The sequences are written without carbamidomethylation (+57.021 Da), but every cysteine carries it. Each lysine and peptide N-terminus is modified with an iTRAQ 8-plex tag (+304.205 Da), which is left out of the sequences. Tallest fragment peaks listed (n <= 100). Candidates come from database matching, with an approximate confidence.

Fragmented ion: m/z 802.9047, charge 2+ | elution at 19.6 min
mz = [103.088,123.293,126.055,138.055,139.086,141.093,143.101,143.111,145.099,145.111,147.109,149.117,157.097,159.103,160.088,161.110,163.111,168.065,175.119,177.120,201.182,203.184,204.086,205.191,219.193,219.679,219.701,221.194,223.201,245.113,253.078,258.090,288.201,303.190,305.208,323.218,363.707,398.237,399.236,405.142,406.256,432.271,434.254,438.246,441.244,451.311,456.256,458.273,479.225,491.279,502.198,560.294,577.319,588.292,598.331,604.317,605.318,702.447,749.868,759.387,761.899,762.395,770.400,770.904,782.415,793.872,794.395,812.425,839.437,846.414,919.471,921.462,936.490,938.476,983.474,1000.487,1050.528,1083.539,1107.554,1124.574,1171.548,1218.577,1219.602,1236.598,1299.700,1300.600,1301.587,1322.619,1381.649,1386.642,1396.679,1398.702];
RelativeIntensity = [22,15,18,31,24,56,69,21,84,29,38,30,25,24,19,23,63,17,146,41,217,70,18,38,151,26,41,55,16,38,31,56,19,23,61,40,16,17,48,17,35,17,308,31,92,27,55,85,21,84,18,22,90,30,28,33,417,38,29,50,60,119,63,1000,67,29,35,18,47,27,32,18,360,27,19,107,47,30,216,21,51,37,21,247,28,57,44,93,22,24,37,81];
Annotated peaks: 175.119 -> y(1) +R, 288.201 -> y(2) +L, 458.273 -> y(4) +P[Oxidation]G, 846.414 -> y(8), 1171.548 -> y(12), 434.254 -> b(1) +E, 491.279 -> b(2) +G, 605.318 -> b(3) +N, 759.387 -> b(5) +PG, 1000.487 -> b(8) +PSG, 441.244 -> y(4)-NH3, 598.331 -> y(6)-CH4SO, 782.415 -> y(8)-CH4SO, 839.437 -> y(9)-CH4SO, 936.490 -> y(10)-CH4SO, 1050.528 -> y(11)-CH4SO, 1107.554 -> y(12)-CH4SO, 588.292 -> b(3)-NH3, 983.474 -> b(8)-NH3, 1083.539 -> b(9)-CH4SO, 1300.600 -> b(11)-NH3, 406.256 -> a(1), 577.319 -> a(3), 770.904 -> p-CH4SO++, 794.395 -> p-NH3++, 405.142 -> internal SGM[Oxidation]P[Oxidation], 502.198 -> internal PSGM[Oxidation]P[Oxidation]
Candidate peptides:
#1 EGNPGPSGM[Oxidation]P[Oxidation]GLR - 0.65
#2 EGNPGP[Oxidation]SGMP[Oxidation]GLR - 0.10
Measured neutral mass: 1603.795 Da

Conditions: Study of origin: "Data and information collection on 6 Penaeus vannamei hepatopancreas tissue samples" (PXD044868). Sampled organism(s): Penaeus vannamei. Conditions of this sample: material: hepatopancreas; treatment: white spot syndrome virus infection; time: 12 h post infection. Digestion enzyme: trypsin. Instrument used: Q Exactive HF.